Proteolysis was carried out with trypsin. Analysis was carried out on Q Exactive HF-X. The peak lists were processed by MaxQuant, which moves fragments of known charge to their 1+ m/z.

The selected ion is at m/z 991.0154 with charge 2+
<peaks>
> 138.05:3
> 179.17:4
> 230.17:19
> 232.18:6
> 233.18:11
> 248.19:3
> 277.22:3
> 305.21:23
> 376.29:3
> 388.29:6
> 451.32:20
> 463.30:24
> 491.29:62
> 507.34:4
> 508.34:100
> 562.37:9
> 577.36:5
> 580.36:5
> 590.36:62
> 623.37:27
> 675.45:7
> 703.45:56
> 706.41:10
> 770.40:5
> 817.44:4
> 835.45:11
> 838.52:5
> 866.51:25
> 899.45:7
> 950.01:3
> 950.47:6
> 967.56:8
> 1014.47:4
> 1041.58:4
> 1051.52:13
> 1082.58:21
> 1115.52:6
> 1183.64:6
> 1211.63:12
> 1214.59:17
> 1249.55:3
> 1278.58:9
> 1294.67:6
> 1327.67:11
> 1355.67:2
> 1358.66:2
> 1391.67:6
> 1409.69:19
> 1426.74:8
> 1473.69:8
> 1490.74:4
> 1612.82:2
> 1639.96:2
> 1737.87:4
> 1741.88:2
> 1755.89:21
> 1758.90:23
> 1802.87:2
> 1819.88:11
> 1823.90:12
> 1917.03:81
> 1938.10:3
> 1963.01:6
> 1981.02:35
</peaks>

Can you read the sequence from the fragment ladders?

Precursor at m/z 991.0154 and 2+, hence neutral mass 1980.016 Da.

We read the y series from the C-terminus, starting from water plus a proton (19.018):
y1 451.32: +432.30 = K(+304.21)
y2 508.34: +57.02 = G
y3 623.37: +115.03 = a gap consistent with D
y4 770.40: +147.03 = M(+15.99)
y5 899.45: +129.05 = E
y6 1014.47: +115.02 = D
y7 1115.52: +101.05 = T
y8 1278.58: +163.06 = Y
y9 1391.67: +113.09 = L/I
y10 1490.74: +99.07 = V
Gap from the last y ion to MH+: 490.28 = W with the terminal +304.21

The b series is read from the N-terminus and starts from a proton (1.007):
b1 491.29: +490.28 = W with the terminal +304.21
b2 590.36: +99.07 = V
b3 703.45: +113.09 = L/I
b4 866.51: +163.06 = Y
b5 967.56: +101.05 = T
b6 1082.58: +115.02 = D
b7 1211.63: +129.05 = E
b8 1358.66: +147.03 = M(+15.99)
b9 1473.69: +115.03 = a gap consistent with D
From the last b ion to the whole peptide (MH+ - H2O): 489.32 = a gap, perhaps G + K(+304.21)

These singly charged ions give only part of the sequence: (tmtpro)-WVLYTDEM(ox)<115.03>GK(tmtpro). Each L may be isoleucine.

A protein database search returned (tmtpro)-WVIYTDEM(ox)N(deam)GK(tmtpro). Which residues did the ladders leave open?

115.03 Da is N(deam), whose residues add up to 115.027.
Its calculated mass is 1980.016 Da, and the precursor gives 1980.016.

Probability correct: 99%
Matched peaks: 451.32 = y1, 508.34 = y2, 623.37 = y3, 770.40 = y4, 899.45 = y5, 1014.47 = y6, 1115.52 = y7, 1278.58 = y8, 1391.67 = y9, 1490.74 = y10, 491.29 = b1, 590.36 = b2, 703.45 = b3, 866.51 = b4, 967.56 = b5, 1082.58 = b6, 1211.63 = b7, 1358.66 = b8, 1473.69 = b9, 706.41 = y4-CH4SO, 835.45 = y5-CH4SO, 1051.52 = y7-CH4SO, 1214.59 = y8-CH4SO, 1327.67 = y9-CH4SO, 1426.74 = y10-CH4SO, 1294.67 = b8-CH4SO, 1409.69 = b9-CH4SO, 463.30 = a1, 562.37 = a2, 675.45 = a3, 838.52 = a4, 1981.02 = prec, 305.21 = tag ion